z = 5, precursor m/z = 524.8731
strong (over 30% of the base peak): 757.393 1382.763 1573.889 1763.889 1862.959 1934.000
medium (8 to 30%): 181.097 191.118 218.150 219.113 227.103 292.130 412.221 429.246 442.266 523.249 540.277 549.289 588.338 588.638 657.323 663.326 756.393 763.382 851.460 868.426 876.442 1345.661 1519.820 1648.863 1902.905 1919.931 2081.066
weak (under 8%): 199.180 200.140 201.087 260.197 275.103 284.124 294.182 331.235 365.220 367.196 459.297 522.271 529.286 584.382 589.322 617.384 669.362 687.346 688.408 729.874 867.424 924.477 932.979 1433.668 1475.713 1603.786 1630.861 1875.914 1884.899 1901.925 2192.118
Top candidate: KGPEQFAVDEHPRPETTIEQLAK
Certainty: firm
Mods: none; Chemical formula: C115H182N32O38; Precursor error: -0.1 ppm; Bonds covered: 14 of 22; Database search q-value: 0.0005; From protein: Uncharacterized protein (NEMVEDRAFT_v1g188937, A7SEN0); Residues the ladder does not order: K1-E4, R13-T17, A22-K23
Labelled peaks: 191.118 int. FA-CO, 200.140 y2-H2O, 218.150 y2, 219.113 int. FA, 227.103 int. PE, 284.124 int. GPE, 331.235 y3, 412.221 b4, 429.246 y11+++, 442.266 y4-NH3, 459.297 y4, 522.271 b5-H2O, 523.249 b5-NH3, 540.277 b5, 588.338 y5, 588.638 y15+++, 687.346 b6, 1382.763 y12, 1519.820 y13, 1630.861 y14-H2O, 1648.863 y14, 1763.889 y15, 1862.959 y16, 1901.925 b17-H2O, 1902.905 b17-NH3, 1919.931 b17, 1934.000 y17, 2081.066 y18, 2192.118 y19-NH3

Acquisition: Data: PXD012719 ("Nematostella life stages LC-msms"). The sample was sourced from Nematostella vectensis. Proteolytic enzyme: trypsin. Run on Q Exactive. The peak lists were processed by MaxQuant, which moves fragments of known charge to their 1+ m/z.